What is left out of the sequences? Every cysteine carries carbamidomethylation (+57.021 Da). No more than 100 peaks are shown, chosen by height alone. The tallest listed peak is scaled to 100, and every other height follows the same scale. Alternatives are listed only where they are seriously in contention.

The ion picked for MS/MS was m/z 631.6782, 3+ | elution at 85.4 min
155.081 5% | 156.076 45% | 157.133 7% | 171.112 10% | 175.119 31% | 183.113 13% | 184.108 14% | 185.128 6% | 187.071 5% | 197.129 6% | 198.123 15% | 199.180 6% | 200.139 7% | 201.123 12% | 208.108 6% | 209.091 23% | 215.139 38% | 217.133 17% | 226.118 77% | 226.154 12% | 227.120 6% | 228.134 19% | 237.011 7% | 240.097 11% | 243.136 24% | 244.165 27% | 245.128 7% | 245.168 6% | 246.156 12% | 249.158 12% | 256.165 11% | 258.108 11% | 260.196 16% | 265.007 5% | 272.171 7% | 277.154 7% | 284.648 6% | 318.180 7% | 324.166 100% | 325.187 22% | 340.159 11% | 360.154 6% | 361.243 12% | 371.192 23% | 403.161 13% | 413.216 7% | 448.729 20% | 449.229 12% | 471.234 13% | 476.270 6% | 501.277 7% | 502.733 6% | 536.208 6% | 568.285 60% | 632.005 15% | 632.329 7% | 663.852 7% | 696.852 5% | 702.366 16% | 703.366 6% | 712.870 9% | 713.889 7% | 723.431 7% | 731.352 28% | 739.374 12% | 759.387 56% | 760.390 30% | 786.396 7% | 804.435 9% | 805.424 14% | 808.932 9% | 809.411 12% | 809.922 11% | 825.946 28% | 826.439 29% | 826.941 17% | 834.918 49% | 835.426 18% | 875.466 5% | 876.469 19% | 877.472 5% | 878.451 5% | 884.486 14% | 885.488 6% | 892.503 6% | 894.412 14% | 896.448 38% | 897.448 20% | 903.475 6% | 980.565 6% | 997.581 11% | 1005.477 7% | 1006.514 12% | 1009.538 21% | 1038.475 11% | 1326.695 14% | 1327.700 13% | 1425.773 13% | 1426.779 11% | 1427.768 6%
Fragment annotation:
260.196: y2
361.243: y3
476.270: y4
702.366: y6
759.387: y7
896.448: y8
448.729: y8++
1009.538: y9
1326.695: y12
663.852: y12++
1425.773: y13
825.946: y15++
884.486: b8
997.581: b9
371.192: y7-H2O++
226.118: b2-NH3
980.565: b9-NH3
318.180: int. GFI
325.187: int. PQV
340.159: int. NPQ
227.120: b2-NH3 isotope
449.229: y8++ isotope
703.366: y6 isotope
760.390: y7 isotope
885.488: b8 isotope
897.448: y8 isotope
1327.700: y12 isotope
1426.779: y13 isotope
Possible identities:
1) KNPQVGFILHGPEDTLK, probability 0.99
Modified residues: none; Monoisotopic mass: 1892.0156 Da; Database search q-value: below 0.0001; Observed mass: 1892.013 Da; Order taken from the database: K1-N2, P3-Q4, G6-I8, P12-E13, L16-K17

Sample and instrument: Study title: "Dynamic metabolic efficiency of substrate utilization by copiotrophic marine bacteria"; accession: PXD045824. Organisms in this study: Alteromonas macleodii and Ruegeria pomeroyi DSS-3. Experimental condition: strain: DSS-3; material: cells; medium: acetate. Peptides were produced with trypsin as the protease. The data come from Orbitrap Fusion.